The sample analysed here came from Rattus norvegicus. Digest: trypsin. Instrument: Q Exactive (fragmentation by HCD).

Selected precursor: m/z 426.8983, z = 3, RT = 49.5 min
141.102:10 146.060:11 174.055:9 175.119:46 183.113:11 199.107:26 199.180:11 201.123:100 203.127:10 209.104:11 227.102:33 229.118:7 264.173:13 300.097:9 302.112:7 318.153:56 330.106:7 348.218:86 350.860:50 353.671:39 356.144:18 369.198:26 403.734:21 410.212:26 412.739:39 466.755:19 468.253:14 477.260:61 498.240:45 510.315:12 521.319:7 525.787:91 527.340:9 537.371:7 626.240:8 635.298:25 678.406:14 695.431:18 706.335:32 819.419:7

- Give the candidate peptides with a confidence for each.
  - DLPEEPAPVRR 0.99

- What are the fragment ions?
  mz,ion
175.119,y1
527.340,y4
264.173,y4^2
695.431,y6
348.218,y6^2
412.739,y7^2
477.260,y8^2
525.787,y9^2
350.860,y9^3
229.118,b2
510.315,y4-17
678.406,y6-17
403.734,y7-18^2
468.253,y8-18^2
201.123,a2
199.107,int(PE-28)
227.102,int(PE)
356.144,int(PEE)
521.319,int(PAPVR)